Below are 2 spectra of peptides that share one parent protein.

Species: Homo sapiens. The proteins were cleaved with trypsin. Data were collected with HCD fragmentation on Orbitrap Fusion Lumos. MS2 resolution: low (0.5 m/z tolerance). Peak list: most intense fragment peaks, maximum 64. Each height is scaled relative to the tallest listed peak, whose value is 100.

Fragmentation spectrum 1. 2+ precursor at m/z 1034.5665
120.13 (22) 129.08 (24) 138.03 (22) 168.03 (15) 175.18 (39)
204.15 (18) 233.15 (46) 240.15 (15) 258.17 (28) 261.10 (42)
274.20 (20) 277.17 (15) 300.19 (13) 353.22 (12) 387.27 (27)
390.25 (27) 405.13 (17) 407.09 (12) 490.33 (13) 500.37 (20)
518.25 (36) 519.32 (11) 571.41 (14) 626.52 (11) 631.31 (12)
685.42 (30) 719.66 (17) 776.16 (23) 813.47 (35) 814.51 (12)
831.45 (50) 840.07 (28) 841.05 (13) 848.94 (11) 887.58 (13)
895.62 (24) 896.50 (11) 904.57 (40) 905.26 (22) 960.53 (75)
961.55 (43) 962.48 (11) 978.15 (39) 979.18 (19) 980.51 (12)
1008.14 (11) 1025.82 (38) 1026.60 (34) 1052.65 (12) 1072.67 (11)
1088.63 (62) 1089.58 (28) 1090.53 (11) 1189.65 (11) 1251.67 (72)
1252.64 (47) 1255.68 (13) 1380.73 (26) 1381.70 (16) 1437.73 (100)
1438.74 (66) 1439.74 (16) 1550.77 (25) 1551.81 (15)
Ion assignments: y1 = 175.18, y2 = 274.20, y3 = 387.27, y4 = 500.37, y5 = 571.41, y6 = 685.42, y7 = 813.47, y8 = 960.53, y9 = 1088.63, y10 = 1251.67, y10++ = 626.52, y11 = 1380.73, y12 = 1437.73, y12++ = 719.66, y14++ = 840.07, y15++ = 904.57, y16++ = 978.15, b2 = 261.10, b3 = 390.25, b4 = 518.25, b5 = 631.31, b8 = 980.51, b10 = 1255.68, y15-H2O++ = 895.62, a2 = 233.15, a4 = 490.33, y13 or b13-H2O = 1550.77, parent-H2O++ = 1025.82, imm F = 120.13, b4 isotope = 519.32, y7 isotope = 814.51, y8 isotope = 961.55, y9 isotope = 1089.58, y10 isotope = 1252.64, y11 isotope = 1381.70, y12 isotope = 1438.74
Candidates, best first:
* LFEQLGEYKFQNALLVR (99%)

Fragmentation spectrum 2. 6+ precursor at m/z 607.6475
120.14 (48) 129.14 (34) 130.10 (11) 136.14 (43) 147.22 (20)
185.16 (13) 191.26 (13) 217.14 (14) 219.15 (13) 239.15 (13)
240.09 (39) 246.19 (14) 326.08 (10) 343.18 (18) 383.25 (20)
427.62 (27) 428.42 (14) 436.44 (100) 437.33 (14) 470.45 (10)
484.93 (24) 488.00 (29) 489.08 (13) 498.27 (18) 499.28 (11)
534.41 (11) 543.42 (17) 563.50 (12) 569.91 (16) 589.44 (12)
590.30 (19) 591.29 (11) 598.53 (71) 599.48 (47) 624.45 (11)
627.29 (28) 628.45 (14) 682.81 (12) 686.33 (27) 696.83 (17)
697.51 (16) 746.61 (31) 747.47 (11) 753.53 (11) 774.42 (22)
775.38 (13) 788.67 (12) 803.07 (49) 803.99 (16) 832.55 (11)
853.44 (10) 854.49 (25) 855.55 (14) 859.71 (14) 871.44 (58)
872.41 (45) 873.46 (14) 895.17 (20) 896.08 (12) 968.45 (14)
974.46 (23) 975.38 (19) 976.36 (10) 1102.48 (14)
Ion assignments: y1 = 147.22, y2 = 246.19, y3 = 383.25, y4 = 498.27, y5 = 627.29, y6 = 774.42, y7 = 871.44, y7++ = 436.44, y8 = 974.46, y9 = 1102.48, b12++ = 696.83, b13++ = 746.61, b14++ = 803.07, b15++ = 859.71, b16++ = 895.17, b17++ = 968.45, y1-H2O = 129.14, y7-H2O or y14++ = 853.44, y22+++ or y7-NH3 = 854.49, imm F = 120.14, imm Y = 136.14, y5 isotope = 628.45, y6 isotope = 775.38
Candidates, best first:
* FKDLGEENFKALVLIAFAQYLQQCPFEDHVK (99%)

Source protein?
Albumin (ALB, P02768).

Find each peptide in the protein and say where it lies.
FKDLGEENFKALVLIAFAQYLQQCPFEDHVK (35-65), LFEQLGEYKFQNALLVR (418-434).

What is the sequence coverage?
They account for 48 of the protein's 609 residues (8%).